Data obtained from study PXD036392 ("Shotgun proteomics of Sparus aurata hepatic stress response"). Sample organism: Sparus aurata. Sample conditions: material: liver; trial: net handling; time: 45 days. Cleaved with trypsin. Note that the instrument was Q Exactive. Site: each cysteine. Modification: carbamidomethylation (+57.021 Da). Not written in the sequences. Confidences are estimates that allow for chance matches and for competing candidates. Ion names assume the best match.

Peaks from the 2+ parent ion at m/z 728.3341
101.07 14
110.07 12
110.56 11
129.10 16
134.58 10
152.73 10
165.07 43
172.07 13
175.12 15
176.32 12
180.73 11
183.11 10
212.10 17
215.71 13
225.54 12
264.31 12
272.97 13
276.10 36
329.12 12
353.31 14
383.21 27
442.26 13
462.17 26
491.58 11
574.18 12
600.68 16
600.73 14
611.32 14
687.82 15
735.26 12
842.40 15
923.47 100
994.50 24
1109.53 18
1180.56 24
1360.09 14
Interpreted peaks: y1 +R = 175.12, y3 +HA = 383.21, y5 +LD = 611.32, y8 +PSQ = 923.47, y9 +A = 994.50, y10 +D = 1109.53, y11 +A = 1180.56, b2 +M[+15.9949]Q = 276.10, b4 +AD = 462.17, b2-CH4SO = 212.10, b3-H2O = 329.12, immonium Q = 101.07, immonium H = 110.07
Peptide: M[+15.9949]QADAPSQLDHAR
Match confidence: almost certain, 99%
Precursor error: -2.5 ppm; Intensity explained: 51%; Neutral mass: 1454.654 Da; Order not fixed by the main ion series: M1-Q2, P6-Q8, L9-D10, H11-A12